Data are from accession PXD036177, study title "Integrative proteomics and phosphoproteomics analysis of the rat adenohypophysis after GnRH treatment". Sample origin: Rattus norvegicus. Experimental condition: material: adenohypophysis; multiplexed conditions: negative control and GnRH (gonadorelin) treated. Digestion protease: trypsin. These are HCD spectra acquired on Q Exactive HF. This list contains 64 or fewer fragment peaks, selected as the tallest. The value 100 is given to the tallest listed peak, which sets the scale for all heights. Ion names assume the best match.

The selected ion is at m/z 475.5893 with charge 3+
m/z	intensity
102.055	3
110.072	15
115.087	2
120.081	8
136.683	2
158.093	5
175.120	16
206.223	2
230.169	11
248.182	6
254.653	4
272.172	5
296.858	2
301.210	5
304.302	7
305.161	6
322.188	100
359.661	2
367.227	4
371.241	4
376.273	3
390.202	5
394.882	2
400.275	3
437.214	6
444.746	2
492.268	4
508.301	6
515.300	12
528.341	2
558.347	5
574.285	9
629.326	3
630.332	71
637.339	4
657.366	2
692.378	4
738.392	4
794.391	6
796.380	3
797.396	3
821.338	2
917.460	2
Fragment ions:
m/z 175.120: y1 +R
m/z 272.172: y2 +P
m/z 371.241: y3 +V
m/z 508.301: y4 +H
m/z 254.653: y4^2
m/z 637.339: y5 +E
m/z 738.392: y6 +T
m/z 390.202: b1 +(tmt)-C(cam)
m/z 574.285: b3 +PS
m/z 917.460: b6 +ITE
m/z 158.093: y1-NH3
m/z 102.055: Imm-E
m/z 110.072: Imm-H
m/z 230.169: tag ion
Putative IDs:
* (tmt)-C(cam)PSITEHVPR, secure
Mods: a TMT 6/10/11-plex tag on the N-terminus and carbamidomethylation on C1 | Bonds covered: 8 of 9 | Protein's organism: Rattus norvegicus | Precursor neutral mass: 1423.746 Da